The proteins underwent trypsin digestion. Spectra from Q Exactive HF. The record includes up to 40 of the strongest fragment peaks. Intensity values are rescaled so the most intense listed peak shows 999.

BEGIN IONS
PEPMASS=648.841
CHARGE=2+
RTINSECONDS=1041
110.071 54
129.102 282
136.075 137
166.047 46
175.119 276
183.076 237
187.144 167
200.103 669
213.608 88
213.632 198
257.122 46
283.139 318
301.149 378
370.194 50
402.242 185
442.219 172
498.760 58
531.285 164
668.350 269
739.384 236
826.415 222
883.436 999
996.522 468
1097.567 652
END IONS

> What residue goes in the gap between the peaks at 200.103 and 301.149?
Observed difference: 101.046. Matching residue: threonine (T). Residue mass: 101.048.

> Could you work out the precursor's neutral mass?
Neutral mass: 1295.667 Da; formula: (m/z − 1.00728) × 2.

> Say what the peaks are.
175.119 (y1 +R), 402.242 (y3 +VQ), 531.285 (y4 +E), 668.350 (y5 +H), 739.384 (y6 +A), 370.194 (y6++), 826.415 (y7 +S), 883.436 (y8 +G), 442.219 (y8++), 996.522 (y9 +L), 498.760 (y9++), 1097.567 (y10 +T), 200.103 (b2 +AQ), 301.149 (b3 +T), 183.076 (b2-NH3), 283.139 (b3-H2O), 110.071 (immonium H)

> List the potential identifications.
{"AQTLGSAHEVQR": "high"}

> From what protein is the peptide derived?
SH3 domain-containing protein (DPMN_194384, A0A9D3XYY4), residues 781 to 792 (not unique: other genes encoding it, 1).